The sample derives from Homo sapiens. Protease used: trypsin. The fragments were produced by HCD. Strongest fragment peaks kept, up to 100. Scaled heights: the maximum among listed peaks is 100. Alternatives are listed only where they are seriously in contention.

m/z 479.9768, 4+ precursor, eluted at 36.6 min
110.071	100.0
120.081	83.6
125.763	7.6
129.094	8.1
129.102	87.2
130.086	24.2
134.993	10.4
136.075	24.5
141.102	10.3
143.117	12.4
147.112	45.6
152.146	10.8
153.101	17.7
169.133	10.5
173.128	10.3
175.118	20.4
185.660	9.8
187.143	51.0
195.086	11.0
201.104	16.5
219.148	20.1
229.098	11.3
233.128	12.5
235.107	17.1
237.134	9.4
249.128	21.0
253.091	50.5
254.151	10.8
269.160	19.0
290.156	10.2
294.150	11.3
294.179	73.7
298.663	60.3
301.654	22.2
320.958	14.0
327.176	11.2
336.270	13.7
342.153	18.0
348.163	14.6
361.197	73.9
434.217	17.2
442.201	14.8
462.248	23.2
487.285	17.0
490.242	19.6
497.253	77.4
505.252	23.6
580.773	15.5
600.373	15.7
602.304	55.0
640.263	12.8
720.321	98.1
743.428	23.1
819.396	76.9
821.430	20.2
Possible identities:
  VPMNTVDFGHVTEEWR	good
Molecular formula: C85H125N23O26S
Calculated monoisotopic mass: 1915.8887 Da
Mass error: -5.5 ppm
Share of listed intensity explained: 33%
Taxon: Homo sapiens
Measured neutral mass: 1915.878 Da
Residues the ladder does not order: V1-D7, F8-H10, T12-E13
Ions assigned:
110.071	H immonium
120.081	F immonium
169.133	a2
175.118	y1
342.153	internal FGH
361.197	y2
490.242	y3
580.773	y9++
720.321	y5
819.396	y6